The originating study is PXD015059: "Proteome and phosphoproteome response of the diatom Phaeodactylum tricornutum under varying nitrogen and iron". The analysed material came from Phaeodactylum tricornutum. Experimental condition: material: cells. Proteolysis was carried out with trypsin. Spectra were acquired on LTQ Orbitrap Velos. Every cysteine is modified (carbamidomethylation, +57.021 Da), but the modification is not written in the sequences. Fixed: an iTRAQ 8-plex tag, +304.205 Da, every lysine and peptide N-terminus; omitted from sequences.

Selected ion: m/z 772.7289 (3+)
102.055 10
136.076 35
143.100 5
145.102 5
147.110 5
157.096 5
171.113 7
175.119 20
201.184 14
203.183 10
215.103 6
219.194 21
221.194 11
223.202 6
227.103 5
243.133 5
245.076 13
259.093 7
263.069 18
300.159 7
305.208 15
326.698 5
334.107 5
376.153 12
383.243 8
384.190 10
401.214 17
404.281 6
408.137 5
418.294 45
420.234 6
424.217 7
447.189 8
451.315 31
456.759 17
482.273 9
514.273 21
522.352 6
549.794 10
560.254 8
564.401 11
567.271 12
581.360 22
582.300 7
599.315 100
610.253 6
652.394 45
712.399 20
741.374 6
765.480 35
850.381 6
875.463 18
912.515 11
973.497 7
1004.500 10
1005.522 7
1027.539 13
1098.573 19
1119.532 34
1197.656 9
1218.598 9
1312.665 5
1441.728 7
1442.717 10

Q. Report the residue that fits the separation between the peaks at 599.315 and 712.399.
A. The separation is 113.084, consistent with leucine or isoleucine (L/I) at residue mass 113.084.

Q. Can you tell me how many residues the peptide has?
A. Number of residues: 17.

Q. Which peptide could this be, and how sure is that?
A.
1. IYALM(ox)DAVDEYIPTPER, firm, 99%

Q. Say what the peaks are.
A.
175.119 y1
401.214 y3
599.315 y5
300.159 y5^2+
712.399 y6
875.463 y7
1004.500 y8
1119.532 y9
1218.598 y10
418.294 b1
581.360 b2
652.394 b3
765.480 b4
912.515 b5
1027.539 b6
1098.573 b7
1197.656 b8
1312.665 b9
1441.728 b10
384.190 y3-NH3
171.113 int(AV)
215.103 int(VD)
227.103 int(PE)
245.076 int(DE)
263.069 int(M(ox)D)
334.107 int(M(ox)DA)
376.153 int(LM(ox)D)
408.137 int(DEY)
447.189 int(ALM(ox)D)
102.055 Imm-E
136.076 Imm-Y

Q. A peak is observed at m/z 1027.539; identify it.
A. m/z 1027.539 is b6: the first 6 residues (IYALMD), charge 1+.

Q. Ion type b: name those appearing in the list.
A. b1, b2, b3, b4, b5, b6, b7, b8, b9 and b10.

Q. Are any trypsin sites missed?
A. Count: 0.

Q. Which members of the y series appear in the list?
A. y1, y3, y5, y6, y7, y8, y9 and y10.